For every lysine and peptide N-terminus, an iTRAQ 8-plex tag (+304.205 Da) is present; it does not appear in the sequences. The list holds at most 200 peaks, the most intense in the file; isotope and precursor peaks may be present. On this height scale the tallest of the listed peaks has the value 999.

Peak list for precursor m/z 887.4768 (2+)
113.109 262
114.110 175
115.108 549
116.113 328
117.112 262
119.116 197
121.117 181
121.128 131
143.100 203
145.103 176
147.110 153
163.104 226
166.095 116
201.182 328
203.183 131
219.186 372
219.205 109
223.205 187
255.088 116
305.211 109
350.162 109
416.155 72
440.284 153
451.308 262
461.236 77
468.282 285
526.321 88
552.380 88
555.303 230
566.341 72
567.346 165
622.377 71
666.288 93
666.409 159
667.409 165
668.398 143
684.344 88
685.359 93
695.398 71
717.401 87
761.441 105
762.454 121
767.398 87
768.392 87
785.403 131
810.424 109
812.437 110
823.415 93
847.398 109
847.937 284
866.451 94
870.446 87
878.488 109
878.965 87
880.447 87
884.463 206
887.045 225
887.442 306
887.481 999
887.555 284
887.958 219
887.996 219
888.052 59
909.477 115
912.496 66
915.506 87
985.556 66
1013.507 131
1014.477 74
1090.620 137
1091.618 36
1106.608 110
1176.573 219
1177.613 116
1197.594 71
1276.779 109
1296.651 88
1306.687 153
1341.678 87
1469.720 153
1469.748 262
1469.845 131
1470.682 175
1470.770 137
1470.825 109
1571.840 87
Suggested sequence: YSETVEYFK
Confidence: 99%
Elemental formula: C69[13C]14H124N16[15N]2O24; Explained intensity: 38%; Bond coverage: 7 of 8; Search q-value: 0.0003; Source protein: ABC transporter ATP-binding protein (TEU_01340, A0A097QRI7); Neutral mass: 1772.939 Da; Order taken from the database: F8-K9
Fragment assignments: 113.11 -> reporter ion; 114.11 -> reporter ion; 115.11 -> reporter ion; 116.11 -> reporter ion; 117.11 -> reporter ion; 119.12 -> reporter ion; 121.12 -> reporter ion; 305.21 -> tag ion; 440.28 -> a1; 468.28 -> b1; 555.30 -> b2; 684.34 -> b3; 761.44 -> y3; 767.40 -> b4-H2O; 785.40 -> b4; 866.45 -> b5-H2O; 878.49 -> parent-H2O++; 878.97 -> parent-NH3++; 884.46 -> b5; 887.48 -> parent++; 1013.51 -> b6; 1090.62 -> y6; 1091.62 -> y6 iso1; 1176.57 -> b7; 1306.69 -> y8

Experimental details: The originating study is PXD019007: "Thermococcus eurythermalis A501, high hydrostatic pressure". Species sampled: Thermococcus eurythermalis. The protein sample was treated with trypsin for digestion. The measurements were made on TripleTOF 5600.